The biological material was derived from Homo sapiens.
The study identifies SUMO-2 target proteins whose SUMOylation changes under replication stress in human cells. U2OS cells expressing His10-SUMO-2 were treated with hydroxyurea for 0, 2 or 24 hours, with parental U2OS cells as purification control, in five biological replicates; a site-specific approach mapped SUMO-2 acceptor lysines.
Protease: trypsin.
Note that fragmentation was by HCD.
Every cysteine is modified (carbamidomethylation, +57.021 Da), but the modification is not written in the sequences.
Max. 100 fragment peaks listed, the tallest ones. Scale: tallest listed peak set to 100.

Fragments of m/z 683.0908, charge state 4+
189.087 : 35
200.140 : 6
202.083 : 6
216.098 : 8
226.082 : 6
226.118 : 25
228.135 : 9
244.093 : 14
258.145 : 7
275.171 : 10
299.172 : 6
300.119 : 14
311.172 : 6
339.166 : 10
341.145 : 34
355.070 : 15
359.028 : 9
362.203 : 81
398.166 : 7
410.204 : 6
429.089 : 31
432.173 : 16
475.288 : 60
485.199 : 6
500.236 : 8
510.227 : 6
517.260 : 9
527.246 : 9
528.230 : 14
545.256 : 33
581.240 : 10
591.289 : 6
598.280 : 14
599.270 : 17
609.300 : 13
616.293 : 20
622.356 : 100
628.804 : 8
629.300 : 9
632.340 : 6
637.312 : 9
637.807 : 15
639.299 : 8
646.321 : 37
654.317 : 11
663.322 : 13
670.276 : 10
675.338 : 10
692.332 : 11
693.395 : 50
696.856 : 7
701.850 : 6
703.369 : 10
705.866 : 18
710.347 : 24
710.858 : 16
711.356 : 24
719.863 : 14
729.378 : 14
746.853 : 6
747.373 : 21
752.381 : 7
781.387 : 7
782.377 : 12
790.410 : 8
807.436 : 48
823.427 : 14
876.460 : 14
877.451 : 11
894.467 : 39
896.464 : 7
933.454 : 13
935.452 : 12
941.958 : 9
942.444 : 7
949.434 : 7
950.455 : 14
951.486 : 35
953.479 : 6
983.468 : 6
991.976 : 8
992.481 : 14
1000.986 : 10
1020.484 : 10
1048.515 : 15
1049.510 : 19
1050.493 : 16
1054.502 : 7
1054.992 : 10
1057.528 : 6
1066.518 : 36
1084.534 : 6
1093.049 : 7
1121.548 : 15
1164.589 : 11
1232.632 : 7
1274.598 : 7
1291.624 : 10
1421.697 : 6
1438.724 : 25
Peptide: TSENLALTGVDHSLPQDGSNAFISQK (confident, 99%)
Formula: C116H185N33O43 | Calculated mass: 2728.3304 Da | Precursor mass error: +1.4 ppm | Intensity explained: 71%
Assignments: 189.09 is b2, 200.14 is int. NL-28, 202.08 is int. SN, 216.10 is int. SQ, 226.08 is int. EN-18, 226.12 is int. PQ, 228.14 is int. NL, 244.09 is int. EN, 258.15 is y2-17, 275.17 is y2, 299.17 is int. NLA, 300.12 is b3-18, 341.15 is int. PQD, 362.20 is y3, 398.17 is int. PQDG, 432.17 is b4, 475.29 is y4, 485.20 is int. PQDGS, 517.26 is a5, 527.25 is b5-18, 528.23 is b5-17, 545.26 is b5, 598.28 is b6-18, 599.27 is b6-17, 616.29 is b6, 622.36 is y5, 637.31 is y12-18(2+), 637.81 is y12-17(2+), 646.32 is y12(2+), 654.32 is b13-18(2+), 663.32 is b13(2+), 693.40 is y6, 710.86 is b14-18(2+), 711.36 is b14-18(2+) M+1, 719.86 is b14(2+), 729.38 is b7, 790.41 is y7-17, 807.44 is y7, 876.46 is y8-18, 894.47 is y8, 941.96 is y18-17(2+), 950.46 is y18(2+), 951.49 is y9, 991.98 is y19-18(2+), 992.48 is y19-17(2+), 1000.99 is y19(2+), 1048.52 is y10-18, 1049.51 is y10-18 M+1, 1054.50 is b21(2+), 1057.53 is y20(2+), 1066.52 is y10, 1093.05 is y21(2+), 1274.60 is y12-17, 1291.62 is y12, 1421.70 is b14-17, 1438.72 is b14